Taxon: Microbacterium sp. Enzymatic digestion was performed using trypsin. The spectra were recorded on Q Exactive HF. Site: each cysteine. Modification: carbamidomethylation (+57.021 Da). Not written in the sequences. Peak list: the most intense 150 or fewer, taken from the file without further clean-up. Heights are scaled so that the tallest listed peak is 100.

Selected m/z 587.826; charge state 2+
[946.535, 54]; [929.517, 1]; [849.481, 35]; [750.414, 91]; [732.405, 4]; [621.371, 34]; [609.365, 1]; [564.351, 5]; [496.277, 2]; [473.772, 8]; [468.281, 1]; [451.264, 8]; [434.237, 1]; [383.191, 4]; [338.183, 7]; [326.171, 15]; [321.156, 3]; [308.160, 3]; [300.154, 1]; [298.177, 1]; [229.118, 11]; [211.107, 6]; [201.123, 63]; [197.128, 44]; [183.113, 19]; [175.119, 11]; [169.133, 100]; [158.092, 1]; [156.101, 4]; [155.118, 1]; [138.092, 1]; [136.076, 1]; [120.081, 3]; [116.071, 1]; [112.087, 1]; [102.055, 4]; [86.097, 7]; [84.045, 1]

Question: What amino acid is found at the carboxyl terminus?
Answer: Arginine, written R.

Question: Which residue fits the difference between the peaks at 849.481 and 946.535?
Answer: The residue mass of proline (P) is 97.053, which matches the gap of 97.054.

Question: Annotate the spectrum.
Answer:
175.119	y1
338.183	y2
451.264	y3
564.351	y4
621.371	y5
750.414	y6
849.481	y7
946.535	y8
473.772	y8++
229.118	b2
326.171	b3
158.092	y1-NH3
321.156	y2-NH3
434.237	y3-NH3
732.405	y6-H2O
929.517	y8-NH3
211.107	b2-H2O
308.160	b3-H2O
102.055	a1
201.123	a2
298.177	a3
169.133	internal VP-CO
197.128	internal VP
300.154	internal EGL
383.191	internal PVEG
496.277	internal PVEGL
84.045	immonium E-H2O
86.097	immonium L/I
112.087	immonium R-NH3
136.076	immonium Y

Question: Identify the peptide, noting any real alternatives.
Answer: EVPVEGLLYR [0.99]

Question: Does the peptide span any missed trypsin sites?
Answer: Missed cleavages: none.

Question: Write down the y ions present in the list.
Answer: y1, y2, y3, y4, y5, y6, y7 and y8.

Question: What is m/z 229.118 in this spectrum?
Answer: At m/z 229.118 the ion is b2, which denotes the first 2 residues (EV), charge 1+.

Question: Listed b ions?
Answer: b2 and b3.